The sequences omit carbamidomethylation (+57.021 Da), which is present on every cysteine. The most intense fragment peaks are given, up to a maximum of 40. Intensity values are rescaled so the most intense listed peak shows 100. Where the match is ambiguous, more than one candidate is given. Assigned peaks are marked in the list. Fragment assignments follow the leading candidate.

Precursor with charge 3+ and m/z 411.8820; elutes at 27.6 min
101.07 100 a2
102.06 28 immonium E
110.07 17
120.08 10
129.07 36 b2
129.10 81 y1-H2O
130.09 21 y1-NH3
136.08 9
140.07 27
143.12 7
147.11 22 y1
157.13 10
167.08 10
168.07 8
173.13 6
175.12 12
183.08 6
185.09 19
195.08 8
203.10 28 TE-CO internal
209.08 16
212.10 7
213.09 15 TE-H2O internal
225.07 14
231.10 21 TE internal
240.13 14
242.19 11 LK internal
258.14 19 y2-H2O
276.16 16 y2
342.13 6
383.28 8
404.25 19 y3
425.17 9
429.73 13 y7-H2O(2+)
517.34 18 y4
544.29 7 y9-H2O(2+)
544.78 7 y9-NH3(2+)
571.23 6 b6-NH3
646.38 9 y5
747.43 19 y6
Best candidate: GAQTETELKEK (prob. 0.99)
Precursor error: -0.5 ppm
Matched intensity: 69%
Precursor neutral mass: 1232.624 Da
Residues the ladder does not order: G1-A2, Q3-E5

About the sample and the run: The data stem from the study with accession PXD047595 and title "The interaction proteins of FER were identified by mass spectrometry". Sample source (organism): Arabidopsis thaliana. The digesting enzyme was trypsin. How were the spectra acquired? On Q Exactive Plus, using HCD.